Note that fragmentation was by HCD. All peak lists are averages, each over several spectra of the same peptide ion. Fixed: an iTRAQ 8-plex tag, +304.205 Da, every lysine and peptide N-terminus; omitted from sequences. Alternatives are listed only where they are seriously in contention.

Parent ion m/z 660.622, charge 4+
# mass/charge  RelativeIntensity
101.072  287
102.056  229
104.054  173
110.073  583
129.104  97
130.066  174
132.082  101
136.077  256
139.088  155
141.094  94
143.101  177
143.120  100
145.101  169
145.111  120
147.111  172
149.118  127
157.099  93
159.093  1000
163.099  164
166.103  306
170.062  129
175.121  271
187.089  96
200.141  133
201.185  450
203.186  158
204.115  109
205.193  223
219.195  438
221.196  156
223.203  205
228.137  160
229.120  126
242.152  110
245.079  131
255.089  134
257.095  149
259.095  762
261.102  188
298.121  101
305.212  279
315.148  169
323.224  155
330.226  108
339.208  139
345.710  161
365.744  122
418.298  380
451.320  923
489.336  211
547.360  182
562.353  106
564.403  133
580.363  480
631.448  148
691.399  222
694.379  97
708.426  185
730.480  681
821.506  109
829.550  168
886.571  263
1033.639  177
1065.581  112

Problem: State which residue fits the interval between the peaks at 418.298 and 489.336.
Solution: The interval measures 71.038 and matches alanine (A), residue mass 71.037.

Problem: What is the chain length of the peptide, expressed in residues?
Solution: 18 residues long.

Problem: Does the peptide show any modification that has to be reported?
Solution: Negative.

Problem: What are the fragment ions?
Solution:
451.320 → y1
580.363 → y2
708.426 → y3
821.506 → y4
1065.581 → y6
418.298 → b1
489.336 → b2
730.480 → b5
829.550 → b6
886.571 → b7
1033.639 → b8
562.353 → y2-H2O
691.399 → y3-NH3
345.710 → y3-H2O(2+)
228.137 → internal-AVG
242.152 → internal-AGL
101.072 → imm. Q
102.056 → imm. E
159.093 → imm. W
305.212 → whole tag

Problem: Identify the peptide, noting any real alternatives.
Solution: LAGLAVGFWQNLDELQEK, probability 99%

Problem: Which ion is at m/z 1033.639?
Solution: m/z 1033.639 is due to b8, that is, the first 8 residues (LAGLAVGF), charge 1+.

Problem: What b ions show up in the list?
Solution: b1, b2, b5, b6, b7 and b8.

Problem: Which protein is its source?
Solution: Glycerol kinase (glpK, P0A6F3), residues 447 to 464.